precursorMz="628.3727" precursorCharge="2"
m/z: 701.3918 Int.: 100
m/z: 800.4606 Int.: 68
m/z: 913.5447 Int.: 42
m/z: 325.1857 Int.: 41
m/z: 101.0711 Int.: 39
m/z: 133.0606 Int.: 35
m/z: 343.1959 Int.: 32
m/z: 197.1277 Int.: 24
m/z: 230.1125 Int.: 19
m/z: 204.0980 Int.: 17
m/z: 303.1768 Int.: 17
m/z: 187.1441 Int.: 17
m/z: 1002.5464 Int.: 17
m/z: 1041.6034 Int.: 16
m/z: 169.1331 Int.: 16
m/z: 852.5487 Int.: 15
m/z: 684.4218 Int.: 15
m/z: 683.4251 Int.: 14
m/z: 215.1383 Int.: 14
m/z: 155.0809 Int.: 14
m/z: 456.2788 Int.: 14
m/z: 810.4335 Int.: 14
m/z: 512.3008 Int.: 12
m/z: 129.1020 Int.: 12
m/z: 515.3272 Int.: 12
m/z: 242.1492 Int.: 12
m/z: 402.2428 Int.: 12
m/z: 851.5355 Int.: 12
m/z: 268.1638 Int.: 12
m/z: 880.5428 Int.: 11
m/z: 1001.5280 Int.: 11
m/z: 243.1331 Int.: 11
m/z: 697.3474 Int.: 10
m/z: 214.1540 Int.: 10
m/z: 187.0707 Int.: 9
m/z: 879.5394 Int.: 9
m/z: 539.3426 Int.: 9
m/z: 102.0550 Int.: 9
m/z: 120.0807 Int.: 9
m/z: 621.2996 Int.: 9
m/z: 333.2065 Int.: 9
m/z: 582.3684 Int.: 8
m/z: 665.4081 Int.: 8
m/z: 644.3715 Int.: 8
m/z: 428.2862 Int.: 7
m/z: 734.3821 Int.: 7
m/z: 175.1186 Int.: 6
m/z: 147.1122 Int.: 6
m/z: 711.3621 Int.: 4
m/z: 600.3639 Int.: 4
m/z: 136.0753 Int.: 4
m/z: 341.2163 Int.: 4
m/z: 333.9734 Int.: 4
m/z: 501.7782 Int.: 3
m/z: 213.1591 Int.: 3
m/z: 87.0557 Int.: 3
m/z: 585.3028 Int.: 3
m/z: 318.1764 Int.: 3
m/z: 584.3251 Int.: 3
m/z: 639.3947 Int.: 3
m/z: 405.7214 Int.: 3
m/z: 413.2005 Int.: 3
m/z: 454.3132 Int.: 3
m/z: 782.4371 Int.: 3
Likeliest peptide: LTQLVGELVGAR
How sure: almost certain
Next best: none close
Modified residues: none | Theoretical neutral mass: 1254.7296 Da | Error: +1.0 ppm | Bonds covered: 9 of 11 | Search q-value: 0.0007 | Source protein: Nucleolar protein 58 (NOP58, Q12499) | Location: 287-298 | Precursor neutral mass: 1254.731 Da
Ion assignments:
mz,ion
175.1186,y1+
303.1768,y3+
402.2428,y4+
515.3272,y5+
644.3715,y6+
701.3918,y7+
800.4606,y8+
913.5447,y9+
1041.6034,y10+
215.1383,b2+
343.1959,b3+
456.2788,b4+
512.3008,y10-H2O++
197.1277,b2-H2O+
325.1857,b3-H2O+
187.1441,a2+
428.2862,a4+
187.0707,GE internal
213.1591,LV internal
214.1540,QL-CO internal
230.1125,TQ internal
242.1492,QL internal
243.1331,EL internal
341.2163,QLV internal
101.0711,Q immonium
102.0550,E immonium

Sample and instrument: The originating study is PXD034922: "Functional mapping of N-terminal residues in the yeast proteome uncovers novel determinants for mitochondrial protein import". The sample was prepared from Saccharomyces cerevisiae. Peptides were produced with trypsin as the protease. Spectra were acquired by HCD fragmentation; the instrument was Q Exactive.